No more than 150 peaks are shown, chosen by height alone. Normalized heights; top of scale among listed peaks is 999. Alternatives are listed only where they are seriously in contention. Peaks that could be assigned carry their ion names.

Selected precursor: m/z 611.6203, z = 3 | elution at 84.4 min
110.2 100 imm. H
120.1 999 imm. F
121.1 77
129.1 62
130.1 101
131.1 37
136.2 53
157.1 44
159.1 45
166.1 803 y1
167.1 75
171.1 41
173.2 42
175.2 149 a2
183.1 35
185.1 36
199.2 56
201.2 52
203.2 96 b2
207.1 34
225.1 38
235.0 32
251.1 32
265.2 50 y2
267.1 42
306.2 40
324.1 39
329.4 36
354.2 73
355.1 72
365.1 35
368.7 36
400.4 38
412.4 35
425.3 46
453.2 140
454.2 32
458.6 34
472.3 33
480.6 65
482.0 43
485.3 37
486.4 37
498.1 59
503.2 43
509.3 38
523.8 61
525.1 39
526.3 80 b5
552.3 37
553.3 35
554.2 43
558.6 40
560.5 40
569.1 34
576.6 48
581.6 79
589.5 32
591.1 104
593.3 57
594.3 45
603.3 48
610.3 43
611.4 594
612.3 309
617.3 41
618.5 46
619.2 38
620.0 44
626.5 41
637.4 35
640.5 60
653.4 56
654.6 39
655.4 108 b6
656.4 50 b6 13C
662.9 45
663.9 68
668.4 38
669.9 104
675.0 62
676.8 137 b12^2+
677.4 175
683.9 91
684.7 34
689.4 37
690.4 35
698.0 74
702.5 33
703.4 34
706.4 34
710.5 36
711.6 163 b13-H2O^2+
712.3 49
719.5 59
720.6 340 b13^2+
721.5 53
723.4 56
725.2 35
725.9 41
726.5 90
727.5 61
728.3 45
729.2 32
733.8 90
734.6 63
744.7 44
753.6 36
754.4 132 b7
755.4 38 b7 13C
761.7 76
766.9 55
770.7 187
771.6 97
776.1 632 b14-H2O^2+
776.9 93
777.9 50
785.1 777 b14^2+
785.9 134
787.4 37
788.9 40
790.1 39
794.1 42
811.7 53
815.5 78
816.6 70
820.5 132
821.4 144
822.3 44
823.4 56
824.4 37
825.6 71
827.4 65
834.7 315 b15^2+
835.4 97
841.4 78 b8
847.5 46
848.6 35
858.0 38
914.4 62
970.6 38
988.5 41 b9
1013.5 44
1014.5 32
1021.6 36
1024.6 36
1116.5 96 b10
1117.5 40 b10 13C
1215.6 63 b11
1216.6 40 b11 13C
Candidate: TTGEHEVSFQVHSEVF [high, 99%]
PTMs: none | Monoisotopic mass: 1831.8377 Da | Backbone bonds with an ion: 12 of 15 | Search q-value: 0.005 | Observed mass: 1831.839 Da

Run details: Proteolytic enzyme: trypsin. Acquisition details: instrument Orbitrap Fusion, fragmentation HCD. Fragment m/z values are accurate only to about 0.5.